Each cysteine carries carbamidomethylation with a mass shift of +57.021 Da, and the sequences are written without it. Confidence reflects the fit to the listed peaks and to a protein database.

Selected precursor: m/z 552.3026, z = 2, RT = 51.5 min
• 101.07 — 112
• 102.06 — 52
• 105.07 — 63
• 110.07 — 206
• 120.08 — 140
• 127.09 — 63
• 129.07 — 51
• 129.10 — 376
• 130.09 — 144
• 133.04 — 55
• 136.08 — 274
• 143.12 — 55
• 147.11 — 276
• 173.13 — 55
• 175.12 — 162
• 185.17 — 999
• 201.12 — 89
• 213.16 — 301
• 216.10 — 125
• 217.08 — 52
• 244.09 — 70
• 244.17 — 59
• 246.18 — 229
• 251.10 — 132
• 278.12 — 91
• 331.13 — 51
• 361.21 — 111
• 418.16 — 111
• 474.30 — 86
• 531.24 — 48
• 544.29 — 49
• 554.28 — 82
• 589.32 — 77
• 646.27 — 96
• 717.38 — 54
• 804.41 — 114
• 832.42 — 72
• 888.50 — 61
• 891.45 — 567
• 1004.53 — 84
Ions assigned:
147.11 → y1 +K
246.18 → y2 +V
361.21 → y3 +D
474.30 → y4 +L
589.32 → y5 +D
717.38 → y6 +Q
804.41 → y7 +S
891.45 → y8 +S
1004.53 → y9 +L
213.16 → b2 +VL
129.10 → y1-H2O
130.09 → y1-NH3
185.17 → a2
173.13 → int LS-CO
201.12 → int LS
216.10 → int SQ
244.09 → int QD
331.13 → int SQD
418.16 → int SSQD
101.07 → Imm-Q
Peptide matches:
#1 VLSSQDLDVK, probability 99%
Precursor error: +3.3 ppm
Intensity explained: 68%
Source protein: Coatomer subunit beta (SEC26, Q5A6M6)
Order not shown by the fragments: none

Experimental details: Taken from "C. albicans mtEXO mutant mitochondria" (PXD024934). Sample origin: Candida albicans. Isolated mitochondria; filter-aided sample preparation with trypsin digestion on 30 kDa spin filters; LC-MS/MS on an LTQ Orbitrap Elite. Sample details: material: isolated mitochondria; extract: FASP trypsin digest. For digestion, trypsin was used. MS2 spectra: HCD, acquired on LTQ Orbitrap Elite.